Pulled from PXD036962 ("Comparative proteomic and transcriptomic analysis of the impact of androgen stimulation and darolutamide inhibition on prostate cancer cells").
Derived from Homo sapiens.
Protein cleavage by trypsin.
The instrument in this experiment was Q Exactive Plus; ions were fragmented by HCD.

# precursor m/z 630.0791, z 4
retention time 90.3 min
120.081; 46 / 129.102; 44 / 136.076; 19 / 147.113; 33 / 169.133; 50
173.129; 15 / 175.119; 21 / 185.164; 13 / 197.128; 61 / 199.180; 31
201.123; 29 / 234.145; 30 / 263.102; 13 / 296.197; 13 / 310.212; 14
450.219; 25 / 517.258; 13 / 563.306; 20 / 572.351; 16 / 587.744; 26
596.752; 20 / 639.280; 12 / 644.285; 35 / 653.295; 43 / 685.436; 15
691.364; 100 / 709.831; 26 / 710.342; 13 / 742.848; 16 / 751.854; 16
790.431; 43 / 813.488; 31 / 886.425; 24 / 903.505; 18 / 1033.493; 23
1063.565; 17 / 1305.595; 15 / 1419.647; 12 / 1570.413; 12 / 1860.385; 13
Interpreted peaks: y_1 = 147.113; y_2 = 234.145; y_4 = 450.219; y_5 = 563.306; y_7 = 691.364; y_8 = 790.431; b_10 2+ = 596.752; b_11 2+ = 653.295; b_12 2+ = 709.831; y_1-H2O = 129.102; b_10-H2O 2+ = 587.744; b_11-H2O 2+ = 644.285; PV-CO internal = 169.133; LS-CO internal = 173.129; PV internal = 197.128; LS internal = 201.123; IPV internal = 310.212; F immonium = 120.081
Plausible peptides:
- AM(+15.99)ESHKDEFTIIPVLVGALSESK (very likely, 90%)
Modified residues: oxidation on M2
Elemental formula: C111H181N27O37S
Calculated mass: 2516.2832 Da
Precursor error: +1.6 ppm
Share of listed intensity explained: 64%
Bonds covered: 9 of 22
Source protein: Protein MEMO1 (MEMO1, Q9Y316)
Position in protein: 143-165
Species: Homo sapiens
Precursor neutral mass: 2516.287 Da
Order taken from the database: A1-T10, P13-L15, G17-A18, S20-E21